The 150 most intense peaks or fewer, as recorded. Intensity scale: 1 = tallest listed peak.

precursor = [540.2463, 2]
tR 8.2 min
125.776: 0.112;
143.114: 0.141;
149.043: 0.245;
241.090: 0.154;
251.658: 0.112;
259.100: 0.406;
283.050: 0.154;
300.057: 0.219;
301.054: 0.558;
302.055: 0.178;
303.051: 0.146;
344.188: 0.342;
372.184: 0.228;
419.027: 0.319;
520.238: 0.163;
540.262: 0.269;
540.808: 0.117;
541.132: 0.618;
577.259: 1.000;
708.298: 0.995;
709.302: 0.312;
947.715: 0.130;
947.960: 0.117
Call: SGGGIMGGGGSSR (high, 90%)
Molecular formula: C40H70N16O17S | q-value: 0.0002 | Stretches of unproven order: S1-G4, G8-R13
Fragment assignments: 577.259 is y7, 708.298 is y8, 259.100 is b4, 344.188 is a5, 709.302 is y8 isotope, 372.184 is b5, 520.238 is y6, 241.090 is b4-18

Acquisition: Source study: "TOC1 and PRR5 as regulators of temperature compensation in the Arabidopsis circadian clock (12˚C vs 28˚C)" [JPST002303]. Organism: Arabidopsis thaliana. The proteins were cleaved with trypsin. Peptides were fragmented with HCD and the spectra were recorded on Orbitrap Exploris 480.